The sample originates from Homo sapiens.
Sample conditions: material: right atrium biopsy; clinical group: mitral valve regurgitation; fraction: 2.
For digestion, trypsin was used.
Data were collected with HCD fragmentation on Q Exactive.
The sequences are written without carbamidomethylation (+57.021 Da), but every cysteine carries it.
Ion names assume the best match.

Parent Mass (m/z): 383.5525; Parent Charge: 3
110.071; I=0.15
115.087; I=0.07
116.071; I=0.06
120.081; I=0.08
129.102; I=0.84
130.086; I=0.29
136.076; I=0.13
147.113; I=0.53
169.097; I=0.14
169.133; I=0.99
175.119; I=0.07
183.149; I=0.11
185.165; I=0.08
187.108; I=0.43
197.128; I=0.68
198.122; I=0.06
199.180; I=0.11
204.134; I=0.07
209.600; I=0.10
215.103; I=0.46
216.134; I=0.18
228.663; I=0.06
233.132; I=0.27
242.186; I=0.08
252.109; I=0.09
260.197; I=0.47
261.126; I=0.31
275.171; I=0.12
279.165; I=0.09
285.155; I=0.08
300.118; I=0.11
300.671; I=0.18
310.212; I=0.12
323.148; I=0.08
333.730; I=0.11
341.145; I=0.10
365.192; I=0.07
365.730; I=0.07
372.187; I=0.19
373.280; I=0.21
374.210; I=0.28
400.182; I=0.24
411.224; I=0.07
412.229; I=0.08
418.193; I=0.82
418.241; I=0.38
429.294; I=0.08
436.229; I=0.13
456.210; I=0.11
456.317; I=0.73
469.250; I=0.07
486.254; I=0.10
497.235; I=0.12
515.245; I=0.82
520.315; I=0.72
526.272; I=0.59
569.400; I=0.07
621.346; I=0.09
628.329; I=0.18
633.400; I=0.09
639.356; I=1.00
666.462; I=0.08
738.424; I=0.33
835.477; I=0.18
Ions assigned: y1 +K (147.113), y2 +G (204.134), y3 +A (275.171), y4 +H (412.229), y5 +G (469.250), y6 +G (526.272), y7 +I (639.356), y8 +V (738.424), y9 +P (835.477), y9++ (418.241), y9+++ (279.165), b2 +VN[Deamidated] (215.103), b4 +VP (411.224), y1-H2O (129.102), y1-NH3 (130.086), a2 (187.108), GGH internal (252.109), PVI internal (310.212), GGHA internal (323.148), IGGH internal (365.192), H immonium (110.071)
Top hit: VN[Deamidated]VPVIGGHAGK
How sure: 95%
Molecular formula: C51H85N15O15
Mass error: +0.6 ppm
Explained intensity: 38%
Bond coverage: 10 of 11
Organism: Homo sapiens
Order taken from the database: V1-N2
Probable co-eluting peptide: SKSDPIM[Oxidation]LLK (3+), giving b2 (216.134), y2 (260.197), y3 (373.280), b4 (418.193), b5 (515.245), y4 (520.315), b6 (628.329), y5 (633.400)